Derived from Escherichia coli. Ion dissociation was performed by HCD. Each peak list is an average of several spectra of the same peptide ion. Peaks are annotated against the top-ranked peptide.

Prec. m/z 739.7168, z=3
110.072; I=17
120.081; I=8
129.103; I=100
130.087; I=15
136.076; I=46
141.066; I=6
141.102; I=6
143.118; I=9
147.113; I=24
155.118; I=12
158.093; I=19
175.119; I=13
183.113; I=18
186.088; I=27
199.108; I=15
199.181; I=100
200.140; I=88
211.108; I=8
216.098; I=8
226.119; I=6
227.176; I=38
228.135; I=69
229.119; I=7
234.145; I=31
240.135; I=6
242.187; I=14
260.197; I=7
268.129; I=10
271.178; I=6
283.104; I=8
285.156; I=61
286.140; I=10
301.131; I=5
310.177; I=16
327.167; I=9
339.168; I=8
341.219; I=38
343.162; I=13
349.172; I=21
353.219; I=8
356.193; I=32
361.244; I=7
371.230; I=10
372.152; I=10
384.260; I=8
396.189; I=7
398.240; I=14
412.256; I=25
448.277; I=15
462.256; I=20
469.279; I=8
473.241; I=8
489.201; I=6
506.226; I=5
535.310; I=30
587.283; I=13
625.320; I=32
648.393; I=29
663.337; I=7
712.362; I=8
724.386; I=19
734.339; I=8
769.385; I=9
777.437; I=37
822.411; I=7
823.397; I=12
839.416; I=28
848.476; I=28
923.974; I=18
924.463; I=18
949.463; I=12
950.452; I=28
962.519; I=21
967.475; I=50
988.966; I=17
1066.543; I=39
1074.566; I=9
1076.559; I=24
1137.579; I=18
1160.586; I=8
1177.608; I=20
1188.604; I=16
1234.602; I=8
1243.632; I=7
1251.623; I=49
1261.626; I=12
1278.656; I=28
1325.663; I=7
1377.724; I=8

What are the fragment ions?
147.113 -> y1, 260.197 -> y2, 361.244 -> y3, 448.277 -> y4, 535.310 -> y5, 648.393 -> y6, 777.437 -> y7, 848.476 -> y8, 962.519 -> y9, 1076.559 -> y10, 1177.608 -> y11, 1278.656 -> y12, 1377.724 -> y13, 228.135 -> b2, 285.156 -> b3, 356.193 -> b4, 469.279 -> b5, 712.362 -> b8, 769.385 -> b9, 129.103 -> y1-H2O, 130.087 -> y1-NH3, 242.187 -> y2-H2O, 1160.586 -> y11-NH3, 1261.626 -> y12-NH3, 211.108 -> b2-NH3, 268.129 -> b3-NH3, 339.168 -> b4-NH3, 822.411 -> b10-H2O, 823.397 -> b10-NH3, 200.140 -> a2, 286.140 -> internal-LGD

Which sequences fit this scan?
NLGALGDAGAVTTNNAELSSTIK (confidence 0.99)